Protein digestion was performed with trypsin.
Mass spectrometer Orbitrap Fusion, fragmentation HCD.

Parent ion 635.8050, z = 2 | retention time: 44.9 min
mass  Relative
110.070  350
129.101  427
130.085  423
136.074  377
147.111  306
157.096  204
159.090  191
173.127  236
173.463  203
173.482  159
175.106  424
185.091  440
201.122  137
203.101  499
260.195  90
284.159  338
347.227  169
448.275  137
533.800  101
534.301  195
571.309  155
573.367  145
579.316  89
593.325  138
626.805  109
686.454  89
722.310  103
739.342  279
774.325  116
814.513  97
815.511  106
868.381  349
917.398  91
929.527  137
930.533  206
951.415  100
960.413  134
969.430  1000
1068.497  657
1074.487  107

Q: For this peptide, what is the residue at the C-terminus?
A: The residue is lysine (K).

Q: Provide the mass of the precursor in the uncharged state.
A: First m/z − 1.00728, then × 2: 1269.595 Da.

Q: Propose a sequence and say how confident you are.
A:
1. TTVTEC[Carbamidomethyl]MTSIK 99%

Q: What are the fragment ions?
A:
y1-H2O	129.101
y1-NH3	130.085
y1	147.111
internal TV-CO	173.127
a2	175.106
b2-H2O	185.091
internal TV	201.122
b2	203.101
y2	260.195
b3-H2O	284.159
y3	347.227
y4	448.275
y5	579.316
y6-NH3	722.310
y6	739.342
y7	868.381
y8-H2O	951.415
y8	969.430
y9	1068.497

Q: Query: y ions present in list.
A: y1, y2, y3, y4, y5, y6, y7, y8 and y9.

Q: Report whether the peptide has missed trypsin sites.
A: None present.